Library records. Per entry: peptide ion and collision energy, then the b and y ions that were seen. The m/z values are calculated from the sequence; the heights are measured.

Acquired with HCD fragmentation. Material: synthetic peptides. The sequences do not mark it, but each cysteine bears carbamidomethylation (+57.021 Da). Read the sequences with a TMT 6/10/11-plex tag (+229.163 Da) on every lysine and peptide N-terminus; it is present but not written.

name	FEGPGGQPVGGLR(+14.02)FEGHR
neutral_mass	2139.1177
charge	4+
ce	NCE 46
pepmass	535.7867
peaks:
- 175.119, 0.300 = y1
- 312.178, 0.020 = y2
- 369.199, 0.080 = y3
- 377.239, 0.260 = b1
- 464.759, 0.010 = y7^2
- 493.270, 0.020 = y8^2
- 498.242, 0.030 = y4
- 506.281, 0.390 = b2
- 521.781, 0.180 = y9^2
- 563.303, 1.000 = b3
- 571.315, 0.120 = y10^2
- 619.841, 0.230 = y11^2
- 645.310, 0.060 = y5
- 660.355, 0.060 = b4
- 717.377, 0.180 = b5
- 774.398, 0.120 = b6
- 902.457, 0.030 = b7

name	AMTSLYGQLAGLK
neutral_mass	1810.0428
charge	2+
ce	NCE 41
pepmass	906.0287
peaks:
- 301.207, 0.960 = b1
- 376.276, 0.970 = y1
- 432.248, 0.670 = b2
- 489.360, 0.250 = y2
- 533.295, 0.540 = b3
- 546.381, 0.660 = y3
- 617.418, 0.530 = y4
- 620.328, 1.000 = b4
- 730.502, 0.260 = y5
- 733.412, 0.750 = b5
- 858.561, 0.060 = y6
- 896.475, 0.360 = b6
- 915.582, 0.250 = y7
- 953.496, 0.270 = b7
- 1078.646, 0.140 = y8
- 1081.555, 0.400 = b8
- 1191.730, 0.040 = y9
- 1194.639, 0.130 = b9
- 1265.676, 0.070 = b10
- 1278.762, 0.040 = y10
- 1322.698, 0.060 = b11
- 1379.810, 0.020 = y11
- 1435.782, 0.020 = b12
- 1510.850, 0.020 = y12

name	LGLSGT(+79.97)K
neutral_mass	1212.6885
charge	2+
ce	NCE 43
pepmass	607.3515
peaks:
- 343.254, 0.410 = b1
- 376.276, 1.000 = y1
- 400.276, 0.520 = b2
- 513.360, 0.310 = b3
- 600.392, 0.230 = b4
- 657.413, 0.140 = b5
- 701.343, 0.080 = y4

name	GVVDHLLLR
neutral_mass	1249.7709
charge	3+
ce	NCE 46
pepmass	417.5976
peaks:
- 175.119, 0.929 = y1
- 287.192, 0.905 = b1
- 288.203, 0.238 = y2
- 369.211, 0.048 = b5^2
- 386.260, 1.000 = b2
- 401.287, 0.381 = y3
- 485.328, 0.310 = b3
- 514.371, 0.333 = y4
- 600.355, 0.952 = b4
- 651.430, 0.071 = y5

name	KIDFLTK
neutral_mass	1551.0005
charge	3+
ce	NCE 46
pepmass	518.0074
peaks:
- 294.218, 0.160 = b1^2
- 350.760, 0.030 = b2^2
- 376.276, 0.230 = y1
- 408.273, 1.000 = b3^2
- 477.323, 0.300 = y2
- 481.807, 0.090 = b4^2
- 538.349, 0.030 = b5^2
- 587.428, 0.120 = b1
- 590.407, 0.120 = y3
- 737.476, 0.170 = y4
- 815.539, 0.210 = b3
- 852.503, 0.070 = y5
- 962.608, 0.040 = b4
- 965.587, 0.060 = y6

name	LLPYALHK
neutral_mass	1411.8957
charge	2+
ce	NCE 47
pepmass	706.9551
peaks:
- 343.254, 1.000 = b1
- 376.276, 0.550 = y1
- 456.338, 0.410 = b2
- 513.335, 0.350 = y2
- 553.391, 0.020 = b3
- 626.419, 0.090 = y3
- 697.456, 0.040 = y4
- 716.454, 0.090 = b4
- 787.492, 0.070 = b5
- 860.519, 0.020 = y5
- 900.576, 0.020 = b6
- 957.572, 0.030 = y6

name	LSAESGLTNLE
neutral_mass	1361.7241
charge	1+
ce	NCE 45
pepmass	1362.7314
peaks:
- 148.060, 0.020 = y1
- 261.145, 0.020 = y2
- 343.254, 0.910 = b1
- 430.286, 1.000 = b2
- 501.323, 0.370 = b3
- 630.366, 0.460 = b4
- 717.398, 0.230 = b5
- 774.419, 0.160 = b6
- 887.504, 0.020 = b7

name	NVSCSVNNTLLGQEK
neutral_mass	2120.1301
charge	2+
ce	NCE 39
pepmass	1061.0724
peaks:
- 344.213, 1.000 = b1
- 376.276, 0.640 = y1
- 443.282, 0.520 = b2
- 505.318, 0.330 = y2
- 530.314, 0.310 = b3
- 633.377, 0.160 = y3
- 690.398, 0.640 = y4
- 777.376, 0.340 = b5
- 803.482, 0.350 = y5
- 876.445, 0.200 = b6
- 916.567, 0.170 = y6
- 990.488, 0.150 = b7
- 1017.614, 0.110 = y7
- 1104.531, 0.150 = b8
- 1131.657, 0.070 = y8
- 1205.578, 0.140 = b9
- 1245.700, 0.110 = y9
- 1318.662, 0.090 = b10
- 1344.768, 0.030 = y10
- 1431.746, 0.090 = b11
- 1488.768, 0.030 = b12
- 1591.831, 0.020 = y12
- 1616.826, 0.010 = b13
- 1678.863, 0.030 = y13